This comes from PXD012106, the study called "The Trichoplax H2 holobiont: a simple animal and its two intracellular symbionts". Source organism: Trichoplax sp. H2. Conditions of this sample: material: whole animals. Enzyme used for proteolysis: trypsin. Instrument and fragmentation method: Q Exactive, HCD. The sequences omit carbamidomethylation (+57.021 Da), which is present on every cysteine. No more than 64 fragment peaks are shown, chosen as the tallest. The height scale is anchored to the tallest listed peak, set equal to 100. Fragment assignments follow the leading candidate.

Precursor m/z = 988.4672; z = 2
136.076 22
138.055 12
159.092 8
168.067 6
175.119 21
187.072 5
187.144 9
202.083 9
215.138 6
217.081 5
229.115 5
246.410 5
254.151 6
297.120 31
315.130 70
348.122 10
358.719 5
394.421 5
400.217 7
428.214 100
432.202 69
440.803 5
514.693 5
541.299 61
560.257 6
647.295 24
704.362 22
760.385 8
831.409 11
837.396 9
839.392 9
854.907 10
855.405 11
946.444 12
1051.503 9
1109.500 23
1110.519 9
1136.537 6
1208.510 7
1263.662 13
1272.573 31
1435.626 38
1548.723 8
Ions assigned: {"y1 +R": 175.119, "y3 +PC": 432.202, "y4 +Q": 560.257, "y5 +S": 647.295, "y6 +I": 760.385, "y7 +A": 831.409, "y8 +D": 946.444, "y9 +Y": 1109.500, "y10 +Y": 1272.573, "y11 +Y": 1435.626, "y12 +I": 1548.723, "b3 +(+42.01)-ASN": 315.130, "b4 +L": 428.214, "b5 +I": 541.299, "b6 +Y": 704.362, "b3-H2O": 297.120, "a4": 400.217, "internal-DA": 187.072, "internal-SN": 202.083, "immonium Y": 136.076}
Call: (+42.01)-ASNLIYYYDAISQPCR, probability 99%
PTMs: acetylation on the N-terminus
Elemental formula: C88H130N22O28S
Calculated mass: 1974.9146 Da
Error: +2.7 ppm
Bond coverage: 12 of 15
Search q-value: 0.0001
Protein: glutathione transferase (TRIADDRAFT_37840, B3RZD9)
Measured neutral mass: 1974.920 Da